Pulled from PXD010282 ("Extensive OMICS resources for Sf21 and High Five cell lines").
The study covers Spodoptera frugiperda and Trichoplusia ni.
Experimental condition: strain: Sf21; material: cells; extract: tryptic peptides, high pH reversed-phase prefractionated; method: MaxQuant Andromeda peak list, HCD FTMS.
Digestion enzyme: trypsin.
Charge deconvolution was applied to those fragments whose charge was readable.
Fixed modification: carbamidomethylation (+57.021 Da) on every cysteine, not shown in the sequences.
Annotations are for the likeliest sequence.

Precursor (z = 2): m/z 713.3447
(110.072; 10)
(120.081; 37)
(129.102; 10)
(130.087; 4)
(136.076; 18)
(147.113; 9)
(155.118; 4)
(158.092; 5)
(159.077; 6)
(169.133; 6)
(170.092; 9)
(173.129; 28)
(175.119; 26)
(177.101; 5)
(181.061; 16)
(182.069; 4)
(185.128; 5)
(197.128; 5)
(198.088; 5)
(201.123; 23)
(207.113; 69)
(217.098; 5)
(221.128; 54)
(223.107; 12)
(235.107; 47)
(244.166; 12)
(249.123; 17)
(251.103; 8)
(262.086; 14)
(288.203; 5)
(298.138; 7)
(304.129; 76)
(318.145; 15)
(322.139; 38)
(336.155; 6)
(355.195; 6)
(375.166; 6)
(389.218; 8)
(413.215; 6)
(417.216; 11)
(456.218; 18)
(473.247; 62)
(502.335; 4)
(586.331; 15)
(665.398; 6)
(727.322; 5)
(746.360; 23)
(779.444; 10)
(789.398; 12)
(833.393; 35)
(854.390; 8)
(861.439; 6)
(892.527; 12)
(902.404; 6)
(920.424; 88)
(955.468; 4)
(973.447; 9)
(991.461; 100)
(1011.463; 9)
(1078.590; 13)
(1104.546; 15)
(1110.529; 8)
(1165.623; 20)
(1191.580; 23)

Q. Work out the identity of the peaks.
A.
175.12	y1 +R
473.25	y5
586.33	y6 +L
746.36	y7 +C
833.39	y8 +S
920.42	y9 +S
991.46	y10 +A
1104.55	y11 +I
1191.58	y12 +S
235.11	b2 +SF
322.14	b3 +S
158.09	y1-NH3
456.22	y5-NH3
973.45	y10-H2O
217.10	b2-H2O
304.13	b3-H2O
417.22	b4-H2O
207.11	a2
159.08	internal-AS
173.13	internal-SI-CO
185.13	internal-IA
201.12	internal-SI
355.20	internal-LPSG
120.08	imm(F)

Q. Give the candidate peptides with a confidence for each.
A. SFSIASSCLPSGGR, probability 99%

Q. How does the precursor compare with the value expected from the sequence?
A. Compared with the calculated m/z (713.3432), the error amounts to +2.1 ppm.

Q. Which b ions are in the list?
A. b2 and b3.